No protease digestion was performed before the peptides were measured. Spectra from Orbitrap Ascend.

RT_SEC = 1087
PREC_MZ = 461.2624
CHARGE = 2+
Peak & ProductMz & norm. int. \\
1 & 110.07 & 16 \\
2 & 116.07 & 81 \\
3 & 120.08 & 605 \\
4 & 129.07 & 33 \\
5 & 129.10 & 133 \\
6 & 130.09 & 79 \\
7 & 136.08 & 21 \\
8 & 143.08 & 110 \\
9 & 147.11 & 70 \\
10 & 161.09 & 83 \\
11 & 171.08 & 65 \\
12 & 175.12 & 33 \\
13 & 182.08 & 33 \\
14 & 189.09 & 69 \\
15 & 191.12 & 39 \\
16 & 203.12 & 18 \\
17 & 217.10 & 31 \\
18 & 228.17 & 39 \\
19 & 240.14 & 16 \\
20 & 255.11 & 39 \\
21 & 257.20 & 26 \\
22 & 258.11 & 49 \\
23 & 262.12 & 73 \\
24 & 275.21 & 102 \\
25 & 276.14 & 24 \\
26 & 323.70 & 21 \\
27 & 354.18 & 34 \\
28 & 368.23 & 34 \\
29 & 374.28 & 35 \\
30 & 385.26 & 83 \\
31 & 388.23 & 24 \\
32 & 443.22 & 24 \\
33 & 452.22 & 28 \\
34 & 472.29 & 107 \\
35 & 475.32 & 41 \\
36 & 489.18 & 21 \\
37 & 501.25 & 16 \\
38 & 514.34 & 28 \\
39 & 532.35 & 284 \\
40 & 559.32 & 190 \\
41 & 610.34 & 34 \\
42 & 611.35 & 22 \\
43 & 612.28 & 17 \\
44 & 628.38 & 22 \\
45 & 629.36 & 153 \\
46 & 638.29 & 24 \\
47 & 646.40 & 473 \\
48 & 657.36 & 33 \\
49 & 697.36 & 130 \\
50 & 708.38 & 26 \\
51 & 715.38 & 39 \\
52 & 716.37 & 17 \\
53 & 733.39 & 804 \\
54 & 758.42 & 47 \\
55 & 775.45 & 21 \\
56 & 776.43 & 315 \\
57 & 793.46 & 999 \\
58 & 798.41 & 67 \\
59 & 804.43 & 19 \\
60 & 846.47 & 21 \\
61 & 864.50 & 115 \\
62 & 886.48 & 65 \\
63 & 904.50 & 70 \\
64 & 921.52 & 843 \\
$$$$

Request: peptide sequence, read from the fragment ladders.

The neutral mass of the precursor (m/z 461.2624, 2+) is 920.510 Da.

y series, reading in from the C-terminus, initial value water plus a proton (19.018):
y1 147.11: +128.09 = K
y2 275.21: +128.10 = K
y3 374.28: +99.07 = V
y4 475.32: +101.04 = T
y5 532.35: +57.03 = G
y7 793.46: +261.11 = a gap (could be F + N, in either order)
y8 864.50: +71.04 = A
Interval from the last y ion to the full peptide (MH+): 57.02 = G

b series from the N-terminal end, starting value H+ (1.007):
b(n) 129.07: +128.06 = a gap (could be Q, or A + G, in either order)
b(n) 276.14: +147.07 = F

Given the precursor mass, the b ion at 276.14 and the y ion at 532.35 break bonds that are 114.03 apart: N

Sequence matched: GAFNGTVKK (theoretical mass 920.508 Da).

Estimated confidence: near certain
Marked peaks:
mz,ion
793.46,y7
921.52,parent
120.08,imm(F)
776.43,y7-NH3
532.35,y5
629.36,y6-NH3
129.10,y1-H2O
864.50,y8
275.21,y2
130.09,y1-NH3
262.12,internal FN
147.11,y1
475.32,y4
228.17,internal VK
374.28,y3
129.07,b2
514.34,y5-H2O
257.20,y2-H2O
388.23,y7-H2O(2+)
276.14,b3
628.38,y6-H2O
775.45,y7-H2O
323.70,y6(2+)